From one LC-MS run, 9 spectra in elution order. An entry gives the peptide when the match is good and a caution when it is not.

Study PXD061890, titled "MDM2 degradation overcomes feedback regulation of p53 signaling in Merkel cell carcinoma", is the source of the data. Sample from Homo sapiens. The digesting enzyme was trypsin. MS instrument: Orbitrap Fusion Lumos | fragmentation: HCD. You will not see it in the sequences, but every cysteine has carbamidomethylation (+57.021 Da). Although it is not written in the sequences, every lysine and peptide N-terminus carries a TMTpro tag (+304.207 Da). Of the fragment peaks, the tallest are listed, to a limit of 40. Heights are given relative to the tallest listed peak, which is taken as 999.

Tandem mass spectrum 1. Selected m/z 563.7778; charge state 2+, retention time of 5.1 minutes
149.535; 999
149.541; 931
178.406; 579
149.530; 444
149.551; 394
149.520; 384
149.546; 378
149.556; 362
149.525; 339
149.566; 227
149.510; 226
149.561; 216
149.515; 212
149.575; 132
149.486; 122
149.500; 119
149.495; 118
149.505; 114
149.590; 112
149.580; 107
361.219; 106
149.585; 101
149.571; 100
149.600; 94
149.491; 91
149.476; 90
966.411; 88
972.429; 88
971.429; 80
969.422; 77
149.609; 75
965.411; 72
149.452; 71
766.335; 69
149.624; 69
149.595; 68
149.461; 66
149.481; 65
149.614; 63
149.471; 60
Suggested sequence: ECGDVSR [60%]
Interpreted peaks: [(361.22, "y3"), (766.34, "b4")]

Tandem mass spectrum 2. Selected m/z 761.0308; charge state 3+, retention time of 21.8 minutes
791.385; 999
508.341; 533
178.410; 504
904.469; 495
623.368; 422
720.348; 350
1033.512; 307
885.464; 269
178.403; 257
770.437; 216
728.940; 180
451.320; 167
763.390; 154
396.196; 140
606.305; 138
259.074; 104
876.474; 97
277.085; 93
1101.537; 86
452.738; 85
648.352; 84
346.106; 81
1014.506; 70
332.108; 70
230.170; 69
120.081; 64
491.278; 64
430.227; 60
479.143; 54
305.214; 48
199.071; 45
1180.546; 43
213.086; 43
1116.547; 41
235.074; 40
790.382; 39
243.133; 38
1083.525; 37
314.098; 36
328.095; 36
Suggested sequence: GEDNAIEM(ox)SEDFDGK [99%]
Mods: oxidation on M8
Interpreted peaks: [(120.08, "imm. F"), (235.07, "int M(ox)S"), (243.13, "int IE"), (259.07, "int EM(ox)-18"), (277.09, "int EM(ox)"), (305.21, "cleaved tag"), (314.10, "int SED-18"), (332.11, "int SED"), (451.32, "y1"), (479.14, "int M(ox)SED"), (491.28, "b2"), (508.34, "y2"), (606.31, "b3"), (623.37, "y3"), (720.35, "b4"), (763.39, "a5"), (770.44, "y4"), (791.39, "b5"), (876.47, "a6"), (885.46, "y5"), (904.47, "b6"), (1014.51, "y6"), (1033.51, "b7"), (1083.53, "y7-18"), (1101.54, "y7"), (1116.55, "b8-64"), (1180.55, "b8")]

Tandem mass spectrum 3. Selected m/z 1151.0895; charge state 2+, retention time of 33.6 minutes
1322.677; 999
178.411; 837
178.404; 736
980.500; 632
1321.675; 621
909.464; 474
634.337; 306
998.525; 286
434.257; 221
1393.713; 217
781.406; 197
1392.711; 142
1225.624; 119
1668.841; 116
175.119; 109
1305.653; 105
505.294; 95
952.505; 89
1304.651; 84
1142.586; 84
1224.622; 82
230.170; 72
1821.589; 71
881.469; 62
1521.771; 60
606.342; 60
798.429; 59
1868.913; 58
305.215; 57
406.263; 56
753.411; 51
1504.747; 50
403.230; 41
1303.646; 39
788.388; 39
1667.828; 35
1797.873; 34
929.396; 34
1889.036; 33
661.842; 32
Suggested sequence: EAEFQAPPEPIQQEVER [99%]
Mods: only the fixed ones
Interpreted peaks: [(175.12, "y1"), (305.22, "cleaved tag"), (403.23, "y3"), (406.26, "a1"), (434.26, "b1"), (505.29, "b2"), (606.34, "a3"), (634.34, "b3"), (753.41, "a4"), (781.41, "b4"), (788.39, "y6"), (881.47, "a5"), (909.46, "b5"), (952.51, "a6"), (980.50, "b6"), (998.53, "y8"), (1224.62, "y10"), (1225.62, "y10 isotope"), (1303.65, "b9"), (1304.65, "y11-17"), (1305.65, "y11-17 isotope"), (1321.68, "y11"), (1322.68, "y11 isotope"), (1392.71, "y12"), (1393.71, "y12 isotope"), (1667.83, "y14")]

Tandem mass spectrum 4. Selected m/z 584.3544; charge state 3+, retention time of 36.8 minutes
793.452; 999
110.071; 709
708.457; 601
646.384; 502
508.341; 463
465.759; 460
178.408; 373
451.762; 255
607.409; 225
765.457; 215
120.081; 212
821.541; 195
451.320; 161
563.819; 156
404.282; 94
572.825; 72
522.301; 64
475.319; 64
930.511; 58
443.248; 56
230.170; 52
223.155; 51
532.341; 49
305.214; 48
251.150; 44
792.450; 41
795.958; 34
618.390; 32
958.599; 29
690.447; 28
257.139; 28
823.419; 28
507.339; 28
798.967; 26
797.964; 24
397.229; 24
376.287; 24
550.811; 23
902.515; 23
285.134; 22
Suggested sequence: VAGNFHITVGK [99%]
Mods: only the fixed ones
Interpreted peaks: [(110.07, "imm. H"), (120.08, "imm. F"), (223.16, "int HI-28"), (251.15, "int HI"), (257.14, "int FH-28"), (285.13, "int FH"), (305.21, "cleaved tag"), (376.29, "a1"), (404.28, "b1"), (451.32, "y1"), (465.76, "b6^2+"), (475.32, "b2"), (508.34, "y2"), (522.30, "b7^2+"), (532.34, "b3"), (563.82, "b8-18^2+"), (572.83, "b8^2+"), (607.41, "y3"), (618.39, "a4"), (646.38, "b4"), (690.45, "y4-18"), (708.46, "y4"), (765.46, "a5"), (793.45, "b5"), (821.54, "y5"), (902.52, "a6"), (930.51, "b6"), (958.60, "y6")]

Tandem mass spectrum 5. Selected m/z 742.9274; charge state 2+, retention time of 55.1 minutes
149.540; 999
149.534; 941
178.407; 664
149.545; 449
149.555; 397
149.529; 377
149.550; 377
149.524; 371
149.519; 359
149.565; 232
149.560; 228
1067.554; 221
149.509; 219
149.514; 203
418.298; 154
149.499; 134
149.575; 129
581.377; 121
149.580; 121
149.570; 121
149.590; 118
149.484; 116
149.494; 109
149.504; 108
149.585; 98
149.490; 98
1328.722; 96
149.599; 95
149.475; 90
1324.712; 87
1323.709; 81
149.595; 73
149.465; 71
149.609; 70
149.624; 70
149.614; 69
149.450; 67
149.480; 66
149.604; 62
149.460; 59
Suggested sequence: LPEMEPLVPR [60%]
Interpreted peaks: [(418.30, "b1"), (581.38, "y5"), (1067.55, "y9")]

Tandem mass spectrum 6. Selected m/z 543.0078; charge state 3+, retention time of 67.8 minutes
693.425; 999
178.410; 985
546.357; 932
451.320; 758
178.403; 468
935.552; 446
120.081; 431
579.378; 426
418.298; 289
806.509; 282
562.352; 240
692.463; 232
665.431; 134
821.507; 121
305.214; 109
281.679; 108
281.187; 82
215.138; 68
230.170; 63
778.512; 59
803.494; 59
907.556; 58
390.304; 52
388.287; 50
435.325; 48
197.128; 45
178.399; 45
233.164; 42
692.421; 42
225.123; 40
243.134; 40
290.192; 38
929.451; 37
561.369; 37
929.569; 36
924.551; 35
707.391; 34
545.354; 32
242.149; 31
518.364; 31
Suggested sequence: LQFLELQK [99%]
Mods: only the fixed ones
Interpreted peaks: [(120.08, "imm. F"), (215.14, "int LE-28"), (225.12, "int LE-18"), (242.15, "int LQ"), (243.13, "int LE"), (281.68, "y2-17^2+"), (290.19, "y2^2+"), (305.21, "cleaved tag"), (390.30, "a1"), (418.30, "b1"), (451.32, "y1"), (518.36, "a2"), (546.36, "b2"), (561.37, "y2-18"), (562.35, "y2-17"), (579.38, "y2"), (665.43, "a3"), (692.46, "y3"), (693.43, "b3"), (778.51, "a4"), (803.49, "y4-18"), (806.51, "b4"), (821.51, "y4"), (907.56, "a5"), (935.55, "b5")]

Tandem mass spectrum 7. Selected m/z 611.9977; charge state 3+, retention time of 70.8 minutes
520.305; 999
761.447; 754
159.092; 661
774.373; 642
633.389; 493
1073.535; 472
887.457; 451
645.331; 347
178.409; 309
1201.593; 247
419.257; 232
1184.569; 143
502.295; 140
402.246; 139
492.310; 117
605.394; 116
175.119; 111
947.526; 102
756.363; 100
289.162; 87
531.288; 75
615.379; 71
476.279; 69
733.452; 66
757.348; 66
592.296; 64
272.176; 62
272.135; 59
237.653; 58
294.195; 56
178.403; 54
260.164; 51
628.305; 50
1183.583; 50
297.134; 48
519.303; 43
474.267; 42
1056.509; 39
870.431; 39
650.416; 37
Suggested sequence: NTIQWLENELNR [99%]
Mods: only the fixed ones
Interpreted peaks: [(159.09, "imm. W"), (175.12, "y1"), (272.14, "y2-17"), (289.16, "y2"), (402.25, "y3"), (419.26, "b1"), (492.31, "a2"), (502.30, "b2-18"), (520.31, "b2"), (531.29, "y4"), (592.30, "y9-18^2+"), (605.39, "a3"), (615.38, "b3-18"), (628.31, "y5-17"), (633.39, "b3"), (645.33, "y5"), (733.45, "a4"), (756.36, "y6-18"), (757.35, "y6-17"), (761.45, "b4"), (774.37, "y6"), (870.43, "y7-17"), (887.46, "y7"), (947.53, "b5"), (1056.51, "y8-17"), (1073.54, "y8"), (1183.58, "y9-18"), (1184.57, "y9-17"), (1201.59, "y9")]

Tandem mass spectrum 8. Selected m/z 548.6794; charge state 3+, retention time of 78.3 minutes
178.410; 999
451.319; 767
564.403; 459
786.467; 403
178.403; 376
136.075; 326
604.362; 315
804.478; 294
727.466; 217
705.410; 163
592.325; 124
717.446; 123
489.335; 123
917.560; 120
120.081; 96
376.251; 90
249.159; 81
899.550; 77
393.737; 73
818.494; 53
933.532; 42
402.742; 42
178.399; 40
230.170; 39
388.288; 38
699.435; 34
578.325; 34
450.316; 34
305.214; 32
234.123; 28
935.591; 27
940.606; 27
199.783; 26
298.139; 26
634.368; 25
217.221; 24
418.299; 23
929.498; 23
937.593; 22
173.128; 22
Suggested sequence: ALDLSLYLK [99%]
Mods: only the fixed ones
Interpreted peaks: [(136.08, "imm. Y"), (305.21, "cleaved tag"), (376.25, "b1"), (451.32, "y1"), (489.34, "b2"), (564.40, "y2"), (604.36, "b3"), (699.44, "b4-18"), (717.45, "b4"), (727.47, "y3"), (786.47, "b5-18"), (804.48, "b5"), (899.55, "b6-18"), (917.56, "b6")]

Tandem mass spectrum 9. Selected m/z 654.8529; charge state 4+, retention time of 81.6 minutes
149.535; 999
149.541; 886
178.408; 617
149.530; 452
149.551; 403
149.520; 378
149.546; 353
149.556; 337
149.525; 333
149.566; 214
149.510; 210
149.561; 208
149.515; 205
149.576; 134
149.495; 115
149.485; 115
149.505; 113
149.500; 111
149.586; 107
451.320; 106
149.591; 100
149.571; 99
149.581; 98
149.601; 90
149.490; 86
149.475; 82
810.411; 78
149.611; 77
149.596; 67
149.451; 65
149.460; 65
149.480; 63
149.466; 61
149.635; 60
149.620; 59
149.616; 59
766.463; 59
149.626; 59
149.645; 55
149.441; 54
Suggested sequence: GWFDAEGQALDGVSISDLK [60%]
Interpreted peaks: [(451.32, "y1"), (766.46, "y4"), (810.41, "b4")]